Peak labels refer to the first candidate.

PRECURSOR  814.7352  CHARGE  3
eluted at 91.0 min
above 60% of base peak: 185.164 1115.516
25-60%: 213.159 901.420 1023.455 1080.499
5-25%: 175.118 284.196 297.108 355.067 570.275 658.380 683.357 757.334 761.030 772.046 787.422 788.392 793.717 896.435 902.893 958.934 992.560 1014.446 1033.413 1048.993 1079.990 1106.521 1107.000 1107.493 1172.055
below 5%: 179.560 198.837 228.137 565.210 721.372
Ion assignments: 185.164 (a2), 213.159 (b2), 284.196 (b3), 297.108 (y2), 901.420 (y16^2), 958.934 (y17^2), 1014.446 (y18-18^2), 1023.455 (y18^2), 1033.413 (y9), 1079.990 (y19^2), 1080.499 (y19^2 iso1), 1107.000 (y20-17^2), 1107.493 (y20-17^2 iso1), 1115.516 (y20^2), 1172.055 (y21^2)
Top candidate: VIAIEDGVIVRDESRGEYGSYD
Est. probability: 0.90
Modified residues: none
Theoretical neutral mass: 2441.1710 Da
Mass error: +5.2 ppm
Matched intensity: 74%
Source protein: Cell division ATP-binding protein FtsE (ftsE, A0ABM5M1H9)
Neutral mass: 2441.184 Da
Residues the ladder does not order: G7-E13, S14-S20, Y21-D22

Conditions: The sample material stems from Bacillus atrophaeus ATCC 9372. Sample conditions: strain: ATCC 9372; material: spores; extract: SDS-PAGE single band, trypsin digest. Peptides were produced with trypsin as the protease. MS instrument: Q Exactive HF.